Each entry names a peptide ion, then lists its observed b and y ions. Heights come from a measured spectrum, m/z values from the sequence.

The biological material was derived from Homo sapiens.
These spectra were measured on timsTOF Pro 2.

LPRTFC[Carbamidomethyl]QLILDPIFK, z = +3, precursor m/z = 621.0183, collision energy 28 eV
452.229 / 72 = b7²⁺ | 504.318 / 37 = y4 | 508.771 / 100 = b8²⁺ | 565.313 / 71 = b9²⁺ | 619.345 / 50 = y5 | 732.429 / 26 = y6
903.451 / 40 = b7 | 958.597 / 51 = y8

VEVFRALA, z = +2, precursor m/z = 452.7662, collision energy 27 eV
229.118 / 10 = b2 | 430.277 / 13 = y4 | 577.346 / 36 = y5 | 631.356 / 19 = b5 | 676.414 / 100 = y6 | 702.393 / 13 = b6
805.457 / 46 = y7 | 815.477 / 7 = b7

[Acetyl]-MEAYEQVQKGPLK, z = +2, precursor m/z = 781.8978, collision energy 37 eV
303.101 / 57 = b2 | 357.250 / 77 = y3 | 374.138 / 40 = b3 | 414.271 / 100 = y4 | 537.201 / 60 = b4 | 542.366 / 80 = y5
769.493 / 42 = y7 | 794.303 / 60 = b6 | 897.552 / 89 = y8 | 1026.594 / 38 = y9 | 1206.546 / 27 = b10

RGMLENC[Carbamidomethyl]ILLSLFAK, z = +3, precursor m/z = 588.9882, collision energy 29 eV
351.174 / 99 = b6²⁺ | 431.189 / 97 = b7²⁺ | 532.812 / 90 = y9²⁺ | 565.334 / 92 = y5 | 678.419 / 100 = y6 | 701.340 / 45 = b6
791.503 / 97 = y7 | 861.371 / 9 = b7 | 904.587 / 43 = y8 | 974.455 / 62 = b8 | 1400.739 / 9 = b12

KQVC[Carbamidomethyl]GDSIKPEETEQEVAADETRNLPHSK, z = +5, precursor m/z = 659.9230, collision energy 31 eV
356.229 / 33 = b3 | 371.204 / 42 = y3 | 388.174 / 55 = b7²⁺ | 426.246 / 21 = y7²⁺ | 468.257 / 87 = y4 | 541.291 / 31 = y9²⁺
557.290 / 67 = b10²⁺ | 598.805 / 70 = y10²⁺ | 634.323 / 61 = y11²⁺ | 669.842 / 91 = y12²⁺ | 686.332 / 59 = b12²⁺ | 719.376 / 90 = y13²⁺
736.856 / 51 = b13²⁺ | 783.897 / 100 = y14²⁺ | 801.377 / 76 = b14²⁺ | 847.926 / 66 = y15²⁺ | 865.407 / 12 = b15²⁺ | 888.424 / 51 = b8
912.448 / 69 = y16²⁺ | 929.928 / 64 = b16²⁺ | 952.532 / 50 = y8 | 962.972 / 41 = y17²⁺

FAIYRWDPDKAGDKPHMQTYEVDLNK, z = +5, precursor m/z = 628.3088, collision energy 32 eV
219.113 / 78 = b2 | 261.156 / 78 = y2 | 332.197 / 48 = b3 | 374.240 / 36 = y3 | 489.267 / 90 = y4 | 495.260 / 36 = b4
588.335 / 48 = y5 | 689.327 / 34 = y11²⁺ | 717.378 / 33 = y6 | 837.441 / 24 = b6 | 887.925 / 28 = y15²⁺ | 923.444 / 100 = y16²⁺
952.468 / 48 = b7 | 981.489 / 44 = y8 | 1049.520 / 51 = b8 | 1079.020 / 20 = b18²⁺ | 1164.547 / 43 = b9 | 1275.597 / 28 = b21²⁺

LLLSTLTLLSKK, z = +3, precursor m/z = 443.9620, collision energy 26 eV
401.773 / 72 = y7²⁺ | 475.324 / 66 = y4 | 495.813 / 75 = y9²⁺ | 528.339 / 35 = b5 | 588.408 / 23 = y5 | 689.456 / 100 = y6
802.540 / 47 = y7 | 903.587 / 31 = y8 | 990.619 / 69 = y9

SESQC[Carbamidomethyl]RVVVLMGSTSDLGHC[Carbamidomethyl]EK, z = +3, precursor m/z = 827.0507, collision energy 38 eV
304.114 / 53 = b3 | 436.186 / 47 = y3 | 473.208 / 62 = y8²⁺ | 473.724 / 55 = b8²⁺ | 523.258 / 93 = b9²⁺ | 523.732 / 100 = y9²⁺
567.248 / 53 = y10²⁺ | 573.245 / 54 = y4 | 579.800 / 82 = b10²⁺ | 595.759 / 60 = y11²⁺ | 630.266 / 47 = y5 | 661.279 / 56 = y12²⁺
717.347 / 61 = b13²⁺ | 743.350 / 55 = y6 | 767.355 / 59 = y14²⁺ | 767.871 / 42 = b14²⁺ | 858.377 / 12 = y7 | 925.443 / 29 = b17²⁺
945.409 / 66 = y8 | 946.441 / 51 = b8 | 1045.510 / 42 = b9 | 1046.457 / 47 = y9 | 1088.519 / 49 = y19²⁺ | 1133.489 / 24 = y10
1158.594 / 35 = b10 | 1167.020 / 55 = b21²⁺ | 1190.511 / 15 = y11 | 1289.634 / 10 = b11 | 1321.551 / 56 = y12 | 1346.656 / 81 = b12
1434.635 / 12 = y13 | 1533.704 / 7 = y14

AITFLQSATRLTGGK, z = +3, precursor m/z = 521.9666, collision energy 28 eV
261.156 / 44 = y3 | 445.756 / 56 = y9²⁺ | 475.287 / 22 = y5 | 509.786 / 74 = y10²⁺ | 566.328 / 46 = y11²⁺ | 631.389 / 37 = y6
639.862 / 57 = y12²⁺ | 674.387 / 26 = b6 | 690.386 / 100 = y13²⁺ | 732.436 / 13 = y7 | 746.928 / 39 = y14²⁺ | 761.419 / 14 = b7
803.473 / 26 = y8 | 890.505 / 29 = y9 | 1018.564 / 25 = y10 | 1131.648 / 12 = y11

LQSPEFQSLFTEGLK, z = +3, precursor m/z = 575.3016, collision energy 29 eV
317.218 / 78 = y3 | 329.182 / 39 = b3 | 347.692 / 100 = y6²⁺ | 446.261 / 20 = y4 | 511.779 / 64 = y9²⁺ | 547.309 / 83 = y5
555.277 / 58 = b5 | 694.377 / 39 = y6 | 698.361 / 69 = y12²⁺ | 702.346 / 54 = b6 | 807.461 / 28 = y7 | 830.404 / 31 = b7
894.493 / 39 = y8 | 917.436 / 49 = b8 | 1022.552 / 23 = y9